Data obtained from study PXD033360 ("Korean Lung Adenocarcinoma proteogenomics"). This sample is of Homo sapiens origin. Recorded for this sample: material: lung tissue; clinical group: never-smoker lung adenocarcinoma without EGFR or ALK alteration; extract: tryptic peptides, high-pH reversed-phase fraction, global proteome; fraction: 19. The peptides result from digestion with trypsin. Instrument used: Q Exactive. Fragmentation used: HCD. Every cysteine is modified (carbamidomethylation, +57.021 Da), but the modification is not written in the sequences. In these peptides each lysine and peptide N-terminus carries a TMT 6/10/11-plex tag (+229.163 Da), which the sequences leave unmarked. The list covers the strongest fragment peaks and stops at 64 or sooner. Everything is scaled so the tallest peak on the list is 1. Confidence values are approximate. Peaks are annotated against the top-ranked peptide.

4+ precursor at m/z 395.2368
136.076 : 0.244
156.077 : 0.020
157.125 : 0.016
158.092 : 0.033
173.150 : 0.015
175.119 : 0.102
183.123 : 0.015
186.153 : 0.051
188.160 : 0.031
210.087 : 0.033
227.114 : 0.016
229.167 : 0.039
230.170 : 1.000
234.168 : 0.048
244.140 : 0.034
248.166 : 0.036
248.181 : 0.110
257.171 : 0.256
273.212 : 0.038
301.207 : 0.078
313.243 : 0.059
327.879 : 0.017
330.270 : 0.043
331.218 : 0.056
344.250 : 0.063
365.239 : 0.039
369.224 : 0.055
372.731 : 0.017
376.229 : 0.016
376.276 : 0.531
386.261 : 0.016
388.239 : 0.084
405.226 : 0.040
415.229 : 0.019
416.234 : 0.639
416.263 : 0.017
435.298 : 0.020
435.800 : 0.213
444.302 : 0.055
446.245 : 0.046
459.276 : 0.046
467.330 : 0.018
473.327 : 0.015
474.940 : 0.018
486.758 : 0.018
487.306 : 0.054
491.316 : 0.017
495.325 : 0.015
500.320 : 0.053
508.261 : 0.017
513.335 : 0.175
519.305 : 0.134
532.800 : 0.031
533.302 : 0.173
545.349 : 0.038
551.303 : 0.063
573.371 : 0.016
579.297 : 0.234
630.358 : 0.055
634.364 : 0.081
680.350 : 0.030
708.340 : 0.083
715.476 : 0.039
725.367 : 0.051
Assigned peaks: 376.276 (y1 +K); 513.335 (y2 +H); 257.171 (y2(2+)); 435.800 (y3(2+) +K); 500.320 (y4(2+) +E); 388.239 (y5(3+) +Y); 301.207 (b1 +A); 416.234 (b2 +D); 579.297 (b3 +Y); 708.340 (b4 +E); 533.302 (b5(2+) +K); 495.325 (y2-18); 491.316 (y4-18(2+)); 630.358 (y6-18(2+)); 273.212 (a1); 551.303 (a3); 680.350 (a4); 487.306 (int. EK); 136.076 (immonium Y); 230.170 (tag ion)
Proposed sequence: ADYEKHK
Match confidence: 99%
Modified residues: only the fixed ones; Intensity explained: 70%; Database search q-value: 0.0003